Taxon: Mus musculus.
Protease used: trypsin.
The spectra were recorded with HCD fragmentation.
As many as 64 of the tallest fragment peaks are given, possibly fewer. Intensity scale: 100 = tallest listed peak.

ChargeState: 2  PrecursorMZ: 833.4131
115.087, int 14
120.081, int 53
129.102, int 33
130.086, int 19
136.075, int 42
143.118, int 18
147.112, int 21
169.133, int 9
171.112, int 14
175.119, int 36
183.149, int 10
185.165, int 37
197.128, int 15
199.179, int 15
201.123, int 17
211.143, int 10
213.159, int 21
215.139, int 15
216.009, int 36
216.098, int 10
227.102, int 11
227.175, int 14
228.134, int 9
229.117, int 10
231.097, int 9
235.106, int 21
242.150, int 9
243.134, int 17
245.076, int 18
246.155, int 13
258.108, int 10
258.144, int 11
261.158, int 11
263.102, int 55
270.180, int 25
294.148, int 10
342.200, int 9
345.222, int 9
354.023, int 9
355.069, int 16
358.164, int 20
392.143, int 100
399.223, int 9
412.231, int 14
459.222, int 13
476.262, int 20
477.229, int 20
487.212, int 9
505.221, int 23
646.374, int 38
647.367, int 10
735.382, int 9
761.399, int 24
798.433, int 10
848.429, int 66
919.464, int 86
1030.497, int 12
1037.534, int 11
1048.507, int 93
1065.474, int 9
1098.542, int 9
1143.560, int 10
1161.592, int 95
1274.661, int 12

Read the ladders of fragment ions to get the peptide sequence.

The precursor m/z of 833.4131 at charge 2+ translates to a neutral mass of 1664.812 Da.

y ladder, read from the C-terminal end, beginning with water plus a proton (19.018):
y1 175.119: +156.101 = R
y2 246.155: +71.036 = A
y3 345.222: +99.067 = V
y4 476.262: +131.040 = M
y6 646.374: +170.112 = possibly A + V, or G + L/I (order not shown)
y7 761.399: +115.025 = D
y8 848.429: +87.030 = S
y9 919.464: +71.035 = A
y10 1048.507: +129.043 = E
y11 1161.592: +113.085 = L/I
y12 1274.661: +113.069 = L/I
The last y ion falls 391.16 short of MH+, which corresponds to unidentified residues

b ions in order from the N-terminus, measured from a proton (1.007):
b2 263.102: +262.095 = possibly D + F, or M + M (order not shown)
b3 392.143: +129.041 = E
b4 505.221: +113.078 = L/I

Putting the steps together: [262.095]ELLEASD[170.112]MVAR. This is not a full sequence. Read L as L or I.

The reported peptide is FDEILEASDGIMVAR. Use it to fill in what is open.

- FD: calculated 262.095, observed 262.095
- GI: calculated 170.106, observed 170.112
Total: 1664.808 Da calculated, 1664.812 Da from the precursor.

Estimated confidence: 99%
Ion assignments:
- 120.081: Imm-F
- 143.118: internal GI-CO
- 171.112: internal GI
- 175.119: y_1
- 199.179: internal IL-CO
- 215.139: internal EI-CO
- 227.175: internal IL
- 235.106: a_2
- 243.134: internal EI
- 245.076: internal DE
- 246.155: y_2
- 263.102: b_2
- 345.222: y_3
- 392.143: b_3
- 476.262: y_4
- 487.212: b_4-H2O
- 505.221: b_4
- 646.374: y_6
- 761.399: y_7
- 848.429: y_8
- 919.464: y_9
- 1030.497: y_10-H2O
- 1048.507: y_10
- 1161.592: y_11
- 1274.661: y_12